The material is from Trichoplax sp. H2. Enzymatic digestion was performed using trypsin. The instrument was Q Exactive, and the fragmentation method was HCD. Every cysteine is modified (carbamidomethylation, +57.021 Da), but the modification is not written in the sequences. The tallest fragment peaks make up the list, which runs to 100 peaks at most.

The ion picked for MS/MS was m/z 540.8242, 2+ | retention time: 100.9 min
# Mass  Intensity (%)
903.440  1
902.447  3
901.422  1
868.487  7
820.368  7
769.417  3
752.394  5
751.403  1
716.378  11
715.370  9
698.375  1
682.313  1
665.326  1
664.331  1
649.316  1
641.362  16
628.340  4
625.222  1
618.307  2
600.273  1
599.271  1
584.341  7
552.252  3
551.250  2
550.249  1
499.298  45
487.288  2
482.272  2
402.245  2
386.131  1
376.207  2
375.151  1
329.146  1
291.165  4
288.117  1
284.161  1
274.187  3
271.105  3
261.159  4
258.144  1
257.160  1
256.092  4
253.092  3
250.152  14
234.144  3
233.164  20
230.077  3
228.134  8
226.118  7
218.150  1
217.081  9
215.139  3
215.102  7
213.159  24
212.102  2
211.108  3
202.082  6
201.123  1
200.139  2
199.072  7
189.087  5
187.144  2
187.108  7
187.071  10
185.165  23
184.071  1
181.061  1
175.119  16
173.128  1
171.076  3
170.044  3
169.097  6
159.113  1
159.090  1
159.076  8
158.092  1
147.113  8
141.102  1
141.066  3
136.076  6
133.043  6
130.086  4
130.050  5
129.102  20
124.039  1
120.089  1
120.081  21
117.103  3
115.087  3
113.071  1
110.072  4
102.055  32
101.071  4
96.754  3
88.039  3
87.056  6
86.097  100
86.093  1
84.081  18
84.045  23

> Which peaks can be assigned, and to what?
147.113  y1
291.165  y3
487.288  y5
584.341  y6
641.362  y7
769.417  y8
868.487  y9
213.159  b2
129.102  y1-H2O
130.086  y1-NH3
187.108  y2-NH3
284.161  y6-NH3 2+
751.403  y8-H2O
752.394  y8-NH3
376.207  y8-H2O 2+
185.165  a2
84.045  immonium Q-NH3
84.081  immonium K-NH3
86.097  immonium L/I
101.071  immonium Q

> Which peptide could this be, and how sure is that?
{"IVVQGPPVSGK": "99%"}
Another precursor seems to contribute: VDNSSLTGESEPQVR (3+), giving y1 175.119, b2 215.102, y2 274.187, b3 329.146, y3 402.245, y4 499.298, y5 628.340, y6 715.370